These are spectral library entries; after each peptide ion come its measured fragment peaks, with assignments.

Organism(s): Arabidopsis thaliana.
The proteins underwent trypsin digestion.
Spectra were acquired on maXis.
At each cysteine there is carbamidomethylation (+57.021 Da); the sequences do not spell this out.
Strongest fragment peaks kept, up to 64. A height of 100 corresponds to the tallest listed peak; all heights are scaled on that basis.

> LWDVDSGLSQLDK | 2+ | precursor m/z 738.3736
213.087	19	?
215.139	11	?
225.121	13	?
229.117	18	?
243.134	17	?
251.122	18	?
272.175	31	a2+
284.159	13	?
294.180	20	?
296.126	12	?
300.168	24	b2+
302.114	17	?
312.189	53	?
314.133	16	?
324.120	20	?
342.129	100	?
342.200	14	?
360.140	59	?
375.221	10	y3+
394.144	26	?
415.196	42	b3+
423.222	33	?
427.219	43	?
441.204	11	?
441.229	36	?
445.227	21	?
455.213	32	?
473.224	23	y9-NH3++
486.265	13	?
503.282	13	y4+
530.229	10	?
540.304	13	?
548.303	10	?
554.278	22	?
554.309	11	?
571.287	18	?
590.315	17	y5+
614.358	31	?
638.341	12	?
645.327	11	?
647.852	19	?
668.346	25	?
702.892	10	?
708.431	10	?
728.336	19	?
736.404	13	?
760.415	13	y7+
796.404	61	?
841.421	18	?
847.449	37	y8+
854.418	11	?
878.437	11	?
890.464	10	?
909.492	49	?
947.500	35	?
962.479	42	y9+
965.481	16	?
991.505	10	?
1061.536	16	y10+
1062.559	19	?
1095.598	12	?
1176.571	74	y11+
1193.647	84	?
1294.696	14	?
Confidence: 0.99

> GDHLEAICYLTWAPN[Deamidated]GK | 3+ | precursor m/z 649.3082
319.162	12	y3+
354.173	8	?
383.154	8	?
416.215	39	y4+
429.240	8	?
452.236	8	?
468.208	8	?
487.250	14	y5+
494.261	9	?
503.296	7	?
506.283	10	?
518.269	8	?
532.795	8	?
556.320	7	?
574.330	12	?
602.309	11	?
605.334	10	?
608.295	7	?
613.366	8	?
623.274	10	b6+
637.304	10	b11++
643.863	13	?
647.323	7	?
647.372	100	?
661.337	12	?
666.317	7	?
669.301	9	?
673.329	19	y6+
677.356	8	?
715.363	7	?
732.383	7	?
736.372	43	b7+
760.476	9	?
774.382	24	y7+
777.349	7	?
783.307	10	?
785.906	10	?
790.451	7	?
795.368	10	?
805.384	8	b14-H2O++
814.500	9	?
824.416	8	?
854.433	9	?
855.395	7	?
878.466	9	?
887.468	9	y8+
889.486	7	?
896.388	14	b8+
902.960	43	?
903.490	26	?
909.404	8	?
943.545	16	?
1002.561	7	?
1003.561	9	?
1023.444	12	?
1029.553	13	?
1051.549	9	?
1059.451	22	b9+
1062.574	10	?
1066.573	9	?
1072.587	35	?
1093.553	34	?
1094.463	7	?
1136.531	8	?
Confidence: 0.90

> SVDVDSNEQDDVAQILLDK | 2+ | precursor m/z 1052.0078
262.141	39	y2+
280.166	11	?
302.132	22	b3+
373.209	17	a4+
375.225	41	y3+
388.220	13	?
401.199	18	b4+
488.308	100	y4+
489.268	11	?
496.238	11	?
516.230	35	b5+
559.345	44	?
581.222	11	?
584.308	14	?
601.388	35	y5+
603.351	14	?
629.268	23	?
698.414	10	?
716.433	27	?
717.305	22	b7+
729.451	15	y6+
777.395	10	?
782.369	10	?
800.494	19	y7+
817.400	10	?
829.534	20	?
846.343	27	b8+
893.914	11	?
900.555	13	?
901.439	33	y16++
957.388	11	b9-NH3+
958.959	18	y17++
969.470	18	?
974.399	15	b9+
985.442	14	?
1003.433	29	?
1004.490	27	?
1004.934	11	?
1006.471	10	?
1012.576	16	?
1017.856	13	?
1041.000	49	?
1042.998	46	precursor-H2O++
1045.470	11	?
1047.544	12	?
1047.565	42	?
1048.008	99	?
1050.111	22	?
1054.588	15	?
1070.624	12	?
1112.630	13	?
1129.608	43	y10+
1199.662	21	?
1224.721	13	?
1257.661	27	y11+
1270.686	16	?
1271.699	17	?
1387.712	16	?
1436.809	27	?
1501.764	11	?
1540.890	11	?
1587.788	30	y14+
1702.801	21	y15+
1823.880	11	b17-H2O+
Confidence: 0.99

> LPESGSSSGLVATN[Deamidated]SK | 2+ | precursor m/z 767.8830
237.135	2	?
258.142	2	?
322.188	4	?
330.170	2	?
340.184	3	b3+
353.150	3	?
378.200	2	?
407.192	2	?
427.217	3	b4+
442.185	2	?
450.219	4	y4+
470.234	3	?
486.247	2	?
521.256	3	y5+
524.789	3	?
557.252	3	?
569.271	4	?
593.298	2	?
596.352	14	?
620.281	2	?
639.306	2	?
652.337	3	?
660.308	3	?
666.361	3	?
693.845	3	?
694.385	2	?
699.355	2	?
702.329	4	y15-H2O++
704.367	3	?
711.309	3	?
711.341	10	y15++
715.065	3	?
715.394	4	y7-H2O+
730.335	3	?
730.817	3	?
737.391	5	?
747.368	2	?
749.401	5	?
750.352	4	?
752.380	3	?
755.831	4	?
757.354	3	?
757.871	8	?
762.917	3	?
764.824	6	?
764.884	11	?
769.876	5	?
770.325	3	?
770.420	100	?
770.499	6	?
772.397	4	?
789.445	2	?
822.378	4	?
837.391	3	?
877.459	5	y9+
922.465	3	?
963.542	3	?
964.484	4	y10+
1109.545	5	?
1159.570	2	?
1177.588	2	?
1195.588	10	y13+
1215.659	3	?
1324.620	2	y14+
Confidence: 0.85

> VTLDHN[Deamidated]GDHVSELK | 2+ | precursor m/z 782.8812
300.084	3	?
317.110	4	?
373.211	3	?
476.267	3	y4+
491.268	4	?
518.263	6	?
527.184	5	?
544.197	6	?
545.183	7	?
545.252	3	b10++
562.216	6	?
566.284	3	b5+
573.211	7	?
587.273	3	?
613.263	3	?
631.357	3	?
638.332	4	?
644.281	6	b12-H2O++
653.292	11	b12++
675.293	5	?
681.324	5	b6+
682.820	3	y12++
710.328	4	?
711.296	3	?
712.390	4	y6+
715.320	4	?
719.379	5	?
720.854	4	?
729.310	3	?
732.346	3	?
732.399	6	?
733.348	5	y13++
747.365	4	?
749.319	3	?
763.343	5	?
764.869	3	?
765.331	3	?
765.410	4	?
769.344	3	?
773.860	5	?
773.875	13	precursor-H2O++
775.900	11	?
780.331	4	?
780.353	10	?
780.398	7	?
784.911	100	?
786.378	7	?
818.390	30	?
853.373	4	b8+
860.455	8	?
884.447	5	y8+
889.425	39	?
931.499	12	?
936.440	3	?
951.445	4	?
999.471	12	y9+
1002.517	14	?
1051.563	3	?
1073.542	6	?
1078.569	5	?
1149.603	11	?
1248.627	4	?
1277.657	6	?
1440.727	4	?
Confidence: 0.99